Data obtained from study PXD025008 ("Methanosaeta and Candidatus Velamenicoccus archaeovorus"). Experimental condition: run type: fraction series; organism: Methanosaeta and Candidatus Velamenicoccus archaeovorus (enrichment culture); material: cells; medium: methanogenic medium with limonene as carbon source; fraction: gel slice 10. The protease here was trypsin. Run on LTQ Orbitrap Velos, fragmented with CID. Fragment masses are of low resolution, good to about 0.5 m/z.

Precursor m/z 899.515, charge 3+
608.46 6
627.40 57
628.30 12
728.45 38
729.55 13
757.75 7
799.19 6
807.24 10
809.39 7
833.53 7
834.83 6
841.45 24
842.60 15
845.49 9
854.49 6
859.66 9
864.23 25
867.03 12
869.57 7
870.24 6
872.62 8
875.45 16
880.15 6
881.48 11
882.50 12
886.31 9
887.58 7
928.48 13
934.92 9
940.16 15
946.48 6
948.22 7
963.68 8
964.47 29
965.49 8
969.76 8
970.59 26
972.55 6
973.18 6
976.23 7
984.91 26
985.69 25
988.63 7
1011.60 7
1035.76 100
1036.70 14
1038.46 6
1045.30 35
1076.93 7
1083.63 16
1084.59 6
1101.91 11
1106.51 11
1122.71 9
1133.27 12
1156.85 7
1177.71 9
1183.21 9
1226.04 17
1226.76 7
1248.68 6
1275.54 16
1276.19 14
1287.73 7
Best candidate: SMIYLGEVAPILGLGVIEITPVNAVK
How sure: 90%
Modifications: none | Elemental formula: C125H210N28O35S | Calculated mass: 2695.5234 Da | Bonds covered: 11 of 25 | Order taken from the database: S1-I3, G6-A9, P10-L12, G13-V16, P21-V25
Peak assignments:
- 608.46: b5
- 627.40: y6
- 628.30: y6 isotope
- 728.45: y7
- 841.45: y8
- 842.60: y8 isotope
- 864.23: b17^2+
- 867.03: y17^2+
- 875.45: b8-H2O
- 928.48: b18^2+
- 946.48: b9-H2O
- 964.47: b9
- 965.49: b9 isotope
- 970.59: y9
- 1035.76: b20^2+
- 1045.30: y21^2+
- 1083.63: y10
- 1084.59: y10 isotope
- 1101.91: y22^2+
- 1183.21: y23^2+
- 1276.19: b25^2+
- 1287.73: b12